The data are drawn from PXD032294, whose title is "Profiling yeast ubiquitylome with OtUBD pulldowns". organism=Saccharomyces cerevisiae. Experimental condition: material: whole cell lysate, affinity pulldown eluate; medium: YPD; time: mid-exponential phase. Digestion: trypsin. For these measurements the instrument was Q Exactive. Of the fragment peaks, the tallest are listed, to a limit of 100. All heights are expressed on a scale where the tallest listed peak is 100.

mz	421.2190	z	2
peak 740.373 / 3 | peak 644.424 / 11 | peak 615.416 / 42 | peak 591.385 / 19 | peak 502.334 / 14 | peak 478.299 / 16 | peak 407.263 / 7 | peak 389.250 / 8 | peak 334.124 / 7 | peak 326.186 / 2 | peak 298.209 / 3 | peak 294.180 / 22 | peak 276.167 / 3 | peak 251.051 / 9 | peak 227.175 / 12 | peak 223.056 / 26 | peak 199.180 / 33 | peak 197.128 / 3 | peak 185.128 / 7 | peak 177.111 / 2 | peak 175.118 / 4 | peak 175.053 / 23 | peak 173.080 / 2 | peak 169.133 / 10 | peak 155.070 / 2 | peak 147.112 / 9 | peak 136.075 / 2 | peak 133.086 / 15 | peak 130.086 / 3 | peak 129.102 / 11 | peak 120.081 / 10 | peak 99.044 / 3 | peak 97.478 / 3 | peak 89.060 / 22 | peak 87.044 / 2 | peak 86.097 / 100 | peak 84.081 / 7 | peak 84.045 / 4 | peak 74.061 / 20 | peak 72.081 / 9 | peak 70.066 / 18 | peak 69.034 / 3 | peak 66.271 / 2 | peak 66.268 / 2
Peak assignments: 74.061: a1, 84.081: immonium K-NH3, 86.097: immonium L/I, 120.081: immonium F, 129.102: y1-H2O, 130.086: y1-NH3, 147.112: y1, 185.128: internal-IA, 223.056: a2, 251.051: b2, 276.167: y2-H2O, 294.180: y2, 298.209: internal-IAI, 334.124: internal-C[Methylthio]IA, 389.250: y3-H2O, 407.263: y3, 478.299: y4, 591.385: y5, 740.373: y6
Sequence: TC[Methylthio]IAIFK
Chance of being right: 0.99
Competing matches: none close
Modifications: methylthio (MMTS) blocking on C2; Monoisotopic mass: 840.4238 Da; Intensity explained: 54%; Cleavages seen: 6 of 6; Protein match: Nucleus-vacuole junction protein 2 (NVJ2, Q06833); Observed mass: 840.423 Da